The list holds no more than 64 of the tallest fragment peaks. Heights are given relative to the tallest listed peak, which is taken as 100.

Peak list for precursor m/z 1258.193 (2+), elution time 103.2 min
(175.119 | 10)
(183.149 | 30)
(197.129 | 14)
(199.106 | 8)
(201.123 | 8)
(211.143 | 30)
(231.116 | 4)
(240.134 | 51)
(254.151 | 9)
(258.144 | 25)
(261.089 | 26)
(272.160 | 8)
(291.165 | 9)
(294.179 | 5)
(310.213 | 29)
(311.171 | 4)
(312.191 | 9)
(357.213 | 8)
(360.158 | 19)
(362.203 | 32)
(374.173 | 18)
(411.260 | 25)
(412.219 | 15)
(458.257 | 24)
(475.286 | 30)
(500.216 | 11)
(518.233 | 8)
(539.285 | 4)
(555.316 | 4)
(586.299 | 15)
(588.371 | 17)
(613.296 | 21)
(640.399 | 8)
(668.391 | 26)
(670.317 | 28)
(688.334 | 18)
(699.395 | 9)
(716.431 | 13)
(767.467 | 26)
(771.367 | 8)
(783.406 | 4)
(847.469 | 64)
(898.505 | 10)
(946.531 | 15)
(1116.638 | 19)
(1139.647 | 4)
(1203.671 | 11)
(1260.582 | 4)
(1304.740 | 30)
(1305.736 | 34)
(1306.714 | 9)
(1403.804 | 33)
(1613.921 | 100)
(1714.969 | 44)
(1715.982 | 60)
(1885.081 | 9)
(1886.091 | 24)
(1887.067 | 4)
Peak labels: 183.149 = PI-CO internal; 199.106 = TP internal; 201.123 = TV internal; 211.143 = PI internal; 231.116 = VM internal; 240.134 = b3-H2O; 254.151 = GIT-H2O internal; 258.144 = b3; 261.089 = ME internal; 272.160 = GIT internal; 291.165 = y3; 294.179 = ITP-H2O internal; 310.213 = PIV internal; 312.191 = ITP internal; 357.213 = SGLV internal; 360.158 = VME internal; 362.203 = y4; 374.173 = MEL internal; 411.260 = TPIV internal; 458.257 = y5-NH3; 475.286 = y5; 500.216 = b5-H2O; 518.233 = b5; 555.316 = PIVTSG internal; 588.371 = y6; 613.296 = b6-H2O; 670.317 = b7-H2O; 688.334 = b7; 699.395 = y7-NH3; 716.431 = y7; 783.406 = b8-H2O; 847.469 = y8; 946.531 = y9; 1116.638 = y11; 1203.671 = y12; 1304.740 = y13; 1305.736 = y13 isotope; 1403.804 = y14; 1613.921 = y16; 1714.969 = y17; 1715.982 = y17 isotope; 1885.081 = y19
Best hit: GTVMELGITPIVTSGLVMQLLAGSK (very high, 99%)
Modified residues: none; Molecular formula: C111H195N27O34S2; Calculated mass: 2514.3801 Da; Share of listed intensity explained: 84%; Backbone bonds with an ion: 17 of 24; Precursor neutral mass: 2514.371 Da; Order not fixed by the main ion series: G1-V3, M4-E5, P10-I11, G15-L16, G23-K25

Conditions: Taxonomy: Arabidopsis thaliana. Sample conditions: strain: Col-0; material: roots; treatment: naphthyl acetic acid; dose: 5 µM; time: 3 days after treatment (17 days growth); medium: 0.3x Murashige and Skoog, 1% sucrose, liquid; extract: anti-GFP co-immunoprecipitation of crosslinked microsomes. The enzyme used for digestion was trypsin. Measurements were performed with Q Exactive as the instrument.